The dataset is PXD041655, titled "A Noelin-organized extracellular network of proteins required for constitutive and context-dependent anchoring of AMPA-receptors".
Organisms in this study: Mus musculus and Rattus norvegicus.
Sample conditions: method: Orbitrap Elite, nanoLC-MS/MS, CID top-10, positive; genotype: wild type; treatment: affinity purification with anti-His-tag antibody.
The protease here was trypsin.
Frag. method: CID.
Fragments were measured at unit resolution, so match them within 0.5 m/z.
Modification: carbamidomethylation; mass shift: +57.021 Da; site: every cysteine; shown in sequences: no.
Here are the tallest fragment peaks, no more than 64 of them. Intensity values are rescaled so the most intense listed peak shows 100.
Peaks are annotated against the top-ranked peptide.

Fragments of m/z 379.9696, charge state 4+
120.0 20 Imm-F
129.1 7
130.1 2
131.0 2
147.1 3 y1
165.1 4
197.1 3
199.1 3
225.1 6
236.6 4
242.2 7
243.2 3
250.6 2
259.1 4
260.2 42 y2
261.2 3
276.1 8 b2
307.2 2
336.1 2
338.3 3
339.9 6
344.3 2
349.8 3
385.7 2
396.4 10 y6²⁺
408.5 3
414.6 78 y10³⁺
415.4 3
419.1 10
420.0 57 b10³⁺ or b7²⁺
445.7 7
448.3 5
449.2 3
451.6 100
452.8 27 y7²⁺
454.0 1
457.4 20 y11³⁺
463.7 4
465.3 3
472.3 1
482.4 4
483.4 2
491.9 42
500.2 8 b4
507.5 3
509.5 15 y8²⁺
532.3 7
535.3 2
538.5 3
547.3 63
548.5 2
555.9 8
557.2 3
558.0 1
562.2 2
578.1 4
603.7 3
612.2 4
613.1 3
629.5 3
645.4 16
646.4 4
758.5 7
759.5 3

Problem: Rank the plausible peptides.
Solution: FQSHIIIRFDLK, probability 99%

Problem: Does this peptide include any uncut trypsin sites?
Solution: Yes, 1: after R8.

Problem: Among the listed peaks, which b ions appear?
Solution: b2 and b4.

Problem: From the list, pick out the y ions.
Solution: y1, y2, y6, y7, y8, y10 and y11.

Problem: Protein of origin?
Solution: Noelin (Olfm1, O88998, Mus musculus), residues 315 to 326; the same sequence is also encoded elsewhere (other genes: 1).